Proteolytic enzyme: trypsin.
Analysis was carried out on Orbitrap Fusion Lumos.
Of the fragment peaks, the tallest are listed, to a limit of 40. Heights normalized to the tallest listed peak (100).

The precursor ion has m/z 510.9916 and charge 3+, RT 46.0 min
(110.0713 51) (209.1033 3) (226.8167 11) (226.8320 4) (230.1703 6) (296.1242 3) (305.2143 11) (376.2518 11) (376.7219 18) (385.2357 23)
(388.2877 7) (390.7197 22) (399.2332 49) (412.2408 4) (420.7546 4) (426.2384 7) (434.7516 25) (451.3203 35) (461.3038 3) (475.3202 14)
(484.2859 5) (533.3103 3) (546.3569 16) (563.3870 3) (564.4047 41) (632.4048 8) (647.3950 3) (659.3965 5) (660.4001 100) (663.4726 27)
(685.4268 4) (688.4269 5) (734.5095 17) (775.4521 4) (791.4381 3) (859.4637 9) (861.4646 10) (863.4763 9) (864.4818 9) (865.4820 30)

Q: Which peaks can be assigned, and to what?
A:
660.4001,b4
110.0713,immonium H
399.2332,b5²⁺
564.4047,y2
451.3203,y1
663.4726,y3
434.7516,b6²⁺
390.7197,b5-NH3²⁺
734.5095,y4
546.3569,b3
475.3202,b2
376.2518,b1
305.2143,cleaved tag
632.4048,a4
426.2384,b6-NH3²⁺
484.2859,b7²⁺
209.1033,internal-HA

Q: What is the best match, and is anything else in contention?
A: [TMTpro]-AVANHAVLK[TMTpro]
Conf.: very high, 99%
Lower-ranked matches: -

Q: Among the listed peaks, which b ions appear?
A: b1, b2, b3, b4, b5, b6 and b7.

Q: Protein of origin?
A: Periplasmic protease (Bd2627, Q6MJY9), residues 184 to 192.

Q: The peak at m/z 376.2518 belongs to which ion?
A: The m/z 376.2518 peak is b1, meaning the first residue (A), charge 1+.

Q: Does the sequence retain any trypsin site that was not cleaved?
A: There are none.